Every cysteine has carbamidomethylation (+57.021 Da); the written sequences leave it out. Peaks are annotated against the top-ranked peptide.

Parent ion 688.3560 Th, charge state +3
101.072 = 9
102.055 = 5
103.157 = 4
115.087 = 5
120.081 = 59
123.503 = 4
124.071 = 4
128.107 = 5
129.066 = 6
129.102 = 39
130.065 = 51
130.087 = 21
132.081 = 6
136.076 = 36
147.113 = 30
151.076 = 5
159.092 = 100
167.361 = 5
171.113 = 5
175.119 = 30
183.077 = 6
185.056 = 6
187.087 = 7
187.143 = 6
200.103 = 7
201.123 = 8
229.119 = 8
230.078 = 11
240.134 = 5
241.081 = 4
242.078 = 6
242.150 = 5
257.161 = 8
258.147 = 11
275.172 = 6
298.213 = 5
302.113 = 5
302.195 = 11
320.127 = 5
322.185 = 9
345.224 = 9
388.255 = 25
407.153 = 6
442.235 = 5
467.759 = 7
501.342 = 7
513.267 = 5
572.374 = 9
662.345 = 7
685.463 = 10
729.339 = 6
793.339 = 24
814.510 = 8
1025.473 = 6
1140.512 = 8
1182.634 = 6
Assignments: [(159.092, "Imm-W"), (129.102, "y1-18"), (147.113, "y1"), (388.255, "y3"), (793.339, "b7"), (130.087, "y1-17"), (258.147, "y2-17"), (685.463, "y6"), (101.072, "Imm-Q"), (572.374, "y5"), (257.161, "y2-18"), (814.510, "y7"), (501.342, "y4"), (275.172, "y2"), (729.339, "b7-64"), (102.055, "Imm-E"), (442.235, "internal AQEL"), (513.267, "b5-64"), (298.213, "internal LAI")]
Suggested sequence: KM[+15.9949]EATTDWAAQELAILQK, good, 90%
Modifications: oxidation on M2; Elemental formula: C90H147N23O30S; Error: +2.7 ppm; Share of listed intensity explained: 47%; Cleavages seen: 8 of 17

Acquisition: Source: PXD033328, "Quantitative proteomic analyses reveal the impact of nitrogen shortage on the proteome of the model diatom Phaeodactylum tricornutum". In terms of species, the sample is from Phaeodactylum tricornutum. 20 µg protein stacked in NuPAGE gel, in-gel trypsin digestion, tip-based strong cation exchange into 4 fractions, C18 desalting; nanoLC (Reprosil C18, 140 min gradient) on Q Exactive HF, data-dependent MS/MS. Recorded for this sample: strain: Pt1 CCMP2561; material: cells; time: 7 days. The protein sample was treated with trypsin for digestion. These are HCD spectra acquired on Q Exactive HF.